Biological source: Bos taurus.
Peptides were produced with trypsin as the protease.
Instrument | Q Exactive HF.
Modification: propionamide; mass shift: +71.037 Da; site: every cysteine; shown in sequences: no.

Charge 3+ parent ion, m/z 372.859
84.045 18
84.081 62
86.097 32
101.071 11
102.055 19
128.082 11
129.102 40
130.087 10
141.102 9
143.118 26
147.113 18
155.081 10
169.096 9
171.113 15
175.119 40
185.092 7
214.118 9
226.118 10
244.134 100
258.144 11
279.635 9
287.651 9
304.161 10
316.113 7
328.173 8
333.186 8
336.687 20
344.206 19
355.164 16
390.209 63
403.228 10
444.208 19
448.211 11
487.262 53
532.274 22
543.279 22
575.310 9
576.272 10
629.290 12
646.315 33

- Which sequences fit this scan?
  KDEAVSPGASR
Probability: 98%
Competing matches: none found

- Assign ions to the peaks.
  175.119: y1, 333.186: y3, 390.209: y4, 487.262: y5, 244.134: y5^2, 287.651: y6^2, 444.208: b4, 543.279: b5, 226.118: b2-18, 355.164: b3-18, 143.118: int AV-28, 155.081: int PG, 171.113: int AV, 185.092: int SP, 258.144: int AVS, 316.113: int DEA, 84.045: immonium E-18, 84.081: immonium K-17, 102.055: immonium E